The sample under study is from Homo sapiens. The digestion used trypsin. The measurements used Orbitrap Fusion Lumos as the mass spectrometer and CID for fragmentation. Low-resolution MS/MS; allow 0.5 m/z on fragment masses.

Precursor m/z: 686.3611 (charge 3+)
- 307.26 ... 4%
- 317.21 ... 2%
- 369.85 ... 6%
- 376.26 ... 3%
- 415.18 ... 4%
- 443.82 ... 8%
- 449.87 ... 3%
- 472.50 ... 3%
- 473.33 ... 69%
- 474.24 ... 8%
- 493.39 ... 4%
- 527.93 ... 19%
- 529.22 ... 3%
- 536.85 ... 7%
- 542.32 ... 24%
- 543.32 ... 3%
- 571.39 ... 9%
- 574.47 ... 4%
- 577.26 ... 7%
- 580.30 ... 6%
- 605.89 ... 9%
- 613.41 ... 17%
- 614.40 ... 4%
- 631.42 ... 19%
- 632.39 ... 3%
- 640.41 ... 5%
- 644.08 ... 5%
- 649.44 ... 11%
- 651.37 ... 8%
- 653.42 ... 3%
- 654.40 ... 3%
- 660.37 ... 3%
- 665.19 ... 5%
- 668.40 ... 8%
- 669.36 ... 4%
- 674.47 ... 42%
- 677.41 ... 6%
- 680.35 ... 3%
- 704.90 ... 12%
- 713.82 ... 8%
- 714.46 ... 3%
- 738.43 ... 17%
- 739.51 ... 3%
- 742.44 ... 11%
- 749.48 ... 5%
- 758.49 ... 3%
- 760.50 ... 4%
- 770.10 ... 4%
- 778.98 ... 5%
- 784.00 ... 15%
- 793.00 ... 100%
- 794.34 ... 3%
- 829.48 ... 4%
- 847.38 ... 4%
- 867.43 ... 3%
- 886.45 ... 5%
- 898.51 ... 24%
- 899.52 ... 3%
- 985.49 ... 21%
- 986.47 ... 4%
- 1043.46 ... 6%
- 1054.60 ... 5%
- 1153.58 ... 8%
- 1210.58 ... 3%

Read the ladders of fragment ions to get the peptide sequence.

The precursor sits at m/z 686.3611 with charge 3+, so the neutral mass is 2056.061 Da.

Reading from the C-terminal end, the y series starts at water plus a proton (19.018):
y1 376.26: +357.24 = K(+229.16)
y2 473.33: +97.07 = P
y3 574.47: +101.14 = T
y4 631.42: +56.95 = G
y5 760.50: +129.08 = E
y6 847.38: +86.88 = S
From the last y ion to the intact peptide (MH+): 1209.69 = a gap (residues unknown)

Start at 1.007 (a proton) and follow the b series from the N-terminus:
b1 317.21: +316.20 = S with the terminal +229.16
b3 542.32: +225.11 = a gap that may be P + Q (this step gives no order)
b5 738.43: +196.11 = a gap that may be P + V (this step gives no order)
b6 898.51: +160.08 = C(+57.02)
b7 985.49: +86.98 = S
b9 1153.58: +168.09 = a gap that may be A + P (this step gives no order)
b10 1210.58: +57.00 = G

These singly charged ions give only part of the sequence: (tmt)-S(225.11 Da)(196.11 Da)C(cam)S(168.09 Da)GSEGTPK(tmt).

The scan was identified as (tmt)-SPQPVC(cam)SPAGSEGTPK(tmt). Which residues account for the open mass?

PQ weighs 225.111, for the gap of 225.11.
PV weighs 196.121, for the gap of 196.11.
PA weighs 168.090, for the gap of 168.09.
The peptide's calculated mass is 2056.066 Da.

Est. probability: 0.99
Ion assignments: 376.26 is y1, 473.33 is y2, 574.47 is y3, 631.42 is y4, 760.50 is y5, 847.38 is y6, 536.85 is y9++, 580.30 is y10++, 660.37 is y11++, 758.49 is y13++, 317.21 is b1, 542.32 is b3, 738.43 is b5, 898.51 is b6, 985.49 is b7, 1153.58 is b9, 577.26 is b9++, 1210.58 is b10, 605.89 is b10++, 649.44 is b11++, 713.82 is b12++, 793.00 is b14++, 613.41 is y4-H2O, 829.48 is y6-H2O, 886.45 is y7-H2O, 527.93 is y9-H2O++, 571.39 is y10-H2O++, 651.37 is y11-H2O++, 704.90 is b12-H2O++, 784.00 is b14-H2O++, 742.44 is b13++ or y5-H2O, 474.24 is y2 isotope, 543.32 is b3 isotope, 632.39 is y4 isotope, 739.51 is b5 isotope, 899.52 is b6 isotope, 986.47 is b7 isotope